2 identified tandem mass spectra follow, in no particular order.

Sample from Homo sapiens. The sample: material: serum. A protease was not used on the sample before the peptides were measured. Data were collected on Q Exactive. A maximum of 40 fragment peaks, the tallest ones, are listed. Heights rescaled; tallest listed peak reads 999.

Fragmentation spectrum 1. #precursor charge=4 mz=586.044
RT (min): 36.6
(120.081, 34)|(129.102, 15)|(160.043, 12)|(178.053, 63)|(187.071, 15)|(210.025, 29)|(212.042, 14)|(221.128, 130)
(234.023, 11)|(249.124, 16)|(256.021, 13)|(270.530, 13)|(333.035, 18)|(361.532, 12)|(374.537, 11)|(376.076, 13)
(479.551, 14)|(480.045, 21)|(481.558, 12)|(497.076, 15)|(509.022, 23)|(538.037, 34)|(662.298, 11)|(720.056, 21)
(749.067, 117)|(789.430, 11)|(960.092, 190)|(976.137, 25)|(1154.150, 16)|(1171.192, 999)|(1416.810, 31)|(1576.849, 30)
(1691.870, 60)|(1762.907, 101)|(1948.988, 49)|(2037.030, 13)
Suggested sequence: TFGSGEADC(+57.02)GLRPLFEKKSLE (90%)
Formula: C102H161N27O34S; Precursor neutral mass: 2340.147 Da
Peak labels:
| m/z | ion |
|---|---|
| 120.081 | imm F |
| 221.128 | a2+ |
| 249.124 | b2+ |
| 1416.810 | y12+ |
| 1576.849 | y13+ |
| 1691.870 | y14+ |
| 1762.907 | y15+ |
| 1948.988 | y17+ |

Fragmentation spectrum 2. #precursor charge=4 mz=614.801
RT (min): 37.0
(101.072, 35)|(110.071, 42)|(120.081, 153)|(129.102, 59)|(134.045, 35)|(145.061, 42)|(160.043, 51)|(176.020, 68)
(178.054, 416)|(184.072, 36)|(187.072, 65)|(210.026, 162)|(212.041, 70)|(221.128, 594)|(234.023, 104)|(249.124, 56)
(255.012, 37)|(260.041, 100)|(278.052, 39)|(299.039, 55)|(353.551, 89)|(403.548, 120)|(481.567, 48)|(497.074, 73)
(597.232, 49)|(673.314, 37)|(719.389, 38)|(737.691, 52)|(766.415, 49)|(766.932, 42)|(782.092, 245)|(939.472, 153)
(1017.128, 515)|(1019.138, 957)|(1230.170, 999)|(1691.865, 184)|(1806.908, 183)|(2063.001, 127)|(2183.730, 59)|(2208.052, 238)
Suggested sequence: TFGSGEADC(+57.02)GLRPLFEKKSLED (90%)
Formula: C106H166N28O37S; Precursor neutral mass: 2455.175 Da
Peak labels:
| m/z | ion |
|---|---|
| 120.081 | imm F |
| 134.045 | y1+ |
| 221.128 | a2+ |
| 249.124 | b2+ |
| 719.389 | y6+ |
| 766.415 | y13++ |
| 939.472 | y16++ |
| 1691.865 | y14+ |
| 1806.908 | y15+ |
| 2063.001 | b19-H2O+ |
| 2208.052 | y20+ |